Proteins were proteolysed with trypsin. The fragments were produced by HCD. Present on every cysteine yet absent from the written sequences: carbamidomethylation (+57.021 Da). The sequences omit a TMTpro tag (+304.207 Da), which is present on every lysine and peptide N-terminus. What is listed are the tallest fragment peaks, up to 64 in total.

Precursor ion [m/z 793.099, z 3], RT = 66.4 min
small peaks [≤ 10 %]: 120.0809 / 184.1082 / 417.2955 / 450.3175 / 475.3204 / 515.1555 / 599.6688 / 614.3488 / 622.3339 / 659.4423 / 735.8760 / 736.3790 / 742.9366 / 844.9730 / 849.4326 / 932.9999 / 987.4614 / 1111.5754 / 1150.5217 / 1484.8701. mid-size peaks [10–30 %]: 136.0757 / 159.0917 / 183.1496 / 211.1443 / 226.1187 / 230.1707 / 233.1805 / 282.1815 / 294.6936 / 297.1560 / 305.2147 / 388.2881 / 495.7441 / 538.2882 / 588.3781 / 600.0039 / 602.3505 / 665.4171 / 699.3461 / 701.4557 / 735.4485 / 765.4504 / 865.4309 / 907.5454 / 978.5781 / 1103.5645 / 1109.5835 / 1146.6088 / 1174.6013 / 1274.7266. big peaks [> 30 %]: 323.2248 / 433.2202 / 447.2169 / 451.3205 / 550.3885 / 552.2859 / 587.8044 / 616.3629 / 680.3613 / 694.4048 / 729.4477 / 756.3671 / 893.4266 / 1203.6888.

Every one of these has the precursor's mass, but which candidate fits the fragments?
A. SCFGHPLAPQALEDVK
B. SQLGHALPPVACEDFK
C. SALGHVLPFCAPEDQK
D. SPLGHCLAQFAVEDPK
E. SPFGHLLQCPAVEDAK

The peptide is SCFGHPLAPQALEDVK (A).

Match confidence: 99%
Peak labels: 120.0809 (F immonium), 183.1496 (int(PL-CO)), 211.1443 (int(PL)), 226.1187 (int(PQ)), 282.1815 (int(PLA)), 297.1560 (int(APQ)), 305.2147 (whole tag), 447.2169 (b(5)++), 451.3205 (y(1)), 495.7441 (b(6)++), 550.3885 (y(2)), 587.8044 (b(8)++), 602.3505 (y(8)++), 665.4171 (y(3)), 694.4048 (y(10)++), 699.3461 (b(3)), 735.8760 (b(11)++), 736.3790 (b(11)++ isotope), 742.9366 (y(11)++), 756.3671 (b(4)), 865.4309 (a(5)), 893.4266 (b(5)), 907.5454 (y(5)), 978.5781 (y(6)), 1103.5645 (b(7)), 1146.6088 (a(8)), 1174.6013 (b(8)), 1203.6888 (y(8)), 1274.7266 (y(9)), 1484.8701 (y(11))